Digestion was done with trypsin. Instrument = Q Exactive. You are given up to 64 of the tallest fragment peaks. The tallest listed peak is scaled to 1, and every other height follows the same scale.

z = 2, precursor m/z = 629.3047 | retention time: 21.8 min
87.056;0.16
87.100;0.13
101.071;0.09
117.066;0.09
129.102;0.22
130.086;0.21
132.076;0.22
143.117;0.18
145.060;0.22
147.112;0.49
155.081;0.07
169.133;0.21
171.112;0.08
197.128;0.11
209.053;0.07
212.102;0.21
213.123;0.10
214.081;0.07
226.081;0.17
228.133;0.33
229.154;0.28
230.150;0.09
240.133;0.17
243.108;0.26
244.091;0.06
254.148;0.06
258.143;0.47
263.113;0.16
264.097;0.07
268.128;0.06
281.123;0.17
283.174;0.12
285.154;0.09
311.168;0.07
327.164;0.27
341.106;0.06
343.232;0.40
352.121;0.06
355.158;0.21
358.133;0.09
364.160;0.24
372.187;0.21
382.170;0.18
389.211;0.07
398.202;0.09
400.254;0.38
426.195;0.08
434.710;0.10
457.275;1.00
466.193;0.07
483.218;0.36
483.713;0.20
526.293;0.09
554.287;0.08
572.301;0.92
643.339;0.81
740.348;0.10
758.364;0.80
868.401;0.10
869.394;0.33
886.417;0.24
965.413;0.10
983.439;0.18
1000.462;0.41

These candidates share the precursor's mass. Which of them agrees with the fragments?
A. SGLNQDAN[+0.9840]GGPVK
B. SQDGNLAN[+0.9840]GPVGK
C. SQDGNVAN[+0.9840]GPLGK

Option A, SGLNQDAN[+0.9840]GGPVK.

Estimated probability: 0.99
Peak annotations: 147.11: y1 +K, 343.23: y3 +PV, 400.25: y4 +G, 457.28: y5 +G, 572.30: y6 +N[+0.9840], 643.34: y7 +A, 758.36: y8 +D, 886.42: y9 +Q, 1000.46: y10 +N, 145.06: b2 +SG, 258.14: b3 +L, 372.19: b4 +N, 129.10: y1-H2O, 130.09: y1-NH3, 229.15: y2-NH3, 740.35: y8-H2O, 869.39: y9-NH3, 434.71: y9-H2O^2+, 983.44: y10-NH3, 240.13: b3-H2O, 355.16: b4-NH3, 483.22: b5-NH3, 117.07: a2, 230.15: a3, 143.12: internal GL-CO, 155.08: internal GP, 169.13: internal PV-CO, 171.11: internal GL, 197.13: internal PV, 212.10: internal GGP, 228.13: internal LN, 243.11: internal NQ, 244.09: internal QD, 254.15: internal GPV, 285.15: internal GLN, 311.17: internal GGPV, 358.13: internal NQD, 87.06: immonium N, 101.07: immonium Q